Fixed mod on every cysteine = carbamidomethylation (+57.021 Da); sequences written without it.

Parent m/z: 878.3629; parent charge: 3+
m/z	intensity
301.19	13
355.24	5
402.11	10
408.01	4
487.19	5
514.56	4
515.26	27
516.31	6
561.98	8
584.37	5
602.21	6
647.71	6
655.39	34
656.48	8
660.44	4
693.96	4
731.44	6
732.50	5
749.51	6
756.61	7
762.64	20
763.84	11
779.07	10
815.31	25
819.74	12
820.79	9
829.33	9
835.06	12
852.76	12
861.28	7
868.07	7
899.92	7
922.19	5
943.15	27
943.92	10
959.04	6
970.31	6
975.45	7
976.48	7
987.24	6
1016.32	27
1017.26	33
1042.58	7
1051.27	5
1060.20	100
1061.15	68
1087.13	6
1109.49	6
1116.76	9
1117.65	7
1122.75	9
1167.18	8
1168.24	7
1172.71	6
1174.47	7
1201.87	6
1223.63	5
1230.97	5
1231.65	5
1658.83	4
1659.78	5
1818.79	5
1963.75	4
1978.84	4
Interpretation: [Acetyl]-MNNLSFSELCCLFCCPPCPGK (prob. 0.99)
Calculated mass: 2632.0711 Da
Intensity explained: 50%
Neutral mass: 2632.067 Da
Peak labels:
m/z 301.19: y3
m/z 402.11: b3
m/z 515.26: b4
m/z 516.31: b4 isotope
m/z 561.98: y9²⁺
m/z 584.37: b5-H2O
m/z 602.21: b5
m/z 655.39: y6
m/z 656.48: y6 isotope
m/z 731.44: b6-H2O
m/z 756.61: b12²⁺
m/z 815.31: y7
m/z 835.06: y13²⁺
m/z 943.15: y15²⁺
m/z 975.45: y8
m/z 1016.32: y16²⁺
m/z 1060.20: y17²⁺
m/z 1087.13: b17²⁺
m/z 1116.76: y18²⁺
m/z 1167.18: b18²⁺
m/z 1658.83: b13
m/z 1818.79: b14
m/z 1978.84: b15

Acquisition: The study covers Homo sapiens and Mus musculus. Sample conditions: method: CID, ion trap MS/MS peak list (MaxQuant). Protease: trypsin. Expect fragment mass errors of up to 0.5 m/z.